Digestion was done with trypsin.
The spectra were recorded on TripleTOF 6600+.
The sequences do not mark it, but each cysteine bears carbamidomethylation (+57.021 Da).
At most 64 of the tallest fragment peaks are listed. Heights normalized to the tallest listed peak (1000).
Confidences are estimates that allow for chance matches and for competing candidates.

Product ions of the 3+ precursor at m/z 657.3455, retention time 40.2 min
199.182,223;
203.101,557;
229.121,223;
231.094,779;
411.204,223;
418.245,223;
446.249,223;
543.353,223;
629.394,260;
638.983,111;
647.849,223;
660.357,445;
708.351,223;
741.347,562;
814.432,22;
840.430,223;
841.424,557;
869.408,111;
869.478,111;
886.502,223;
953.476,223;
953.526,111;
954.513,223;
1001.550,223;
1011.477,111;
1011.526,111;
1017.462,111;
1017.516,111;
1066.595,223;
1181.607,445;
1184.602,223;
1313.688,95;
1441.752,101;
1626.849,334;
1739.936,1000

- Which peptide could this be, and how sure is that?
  {"TELGQFLDLIVEAEHQK": "confident, 99%"}

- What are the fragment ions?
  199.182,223 n/a;
203.101,557 a2;
229.121,223 n/a;
231.094,779 b2;
411.204,223 n/a;
418.245,223 n/a;
446.249,223 n/a;
543.353,223 n/a;
629.394,260 n/a;
638.983,111 n/a;
647.849,223 y11++;
660.357,445 n/a;
708.351,223 n/a;
741.347,562 y6;
814.432,22 n/a;
840.430,223 y7;
841.424,557 n/a;
869.408,111 n/a;
869.478,111 n/a;
886.502,223 n/a;
953.476,223 n/a;
953.526,111 n/a;
954.513,223 n/a;
1001.550,223 n/a;
1011.477,111 n/a;
1011.526,111 n/a;
1017.462,111 n/a;
1017.516,111 b9;
1066.595,223 y9;
1181.607,445 y10;
1184.602,223 n/a;
1313.688,95 n/a;
1441.752,101 y12;
1626.849,334 y14;
1739.936,1000 y15

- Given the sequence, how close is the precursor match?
  Theoretical m/z = 657.3458, thus error = -0.5 ppm.

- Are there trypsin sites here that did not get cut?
  No missed cleavages.

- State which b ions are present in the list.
  b2 and b9.

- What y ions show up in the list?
  y6, y7, y9, y10, y11, y12, y14 and y15.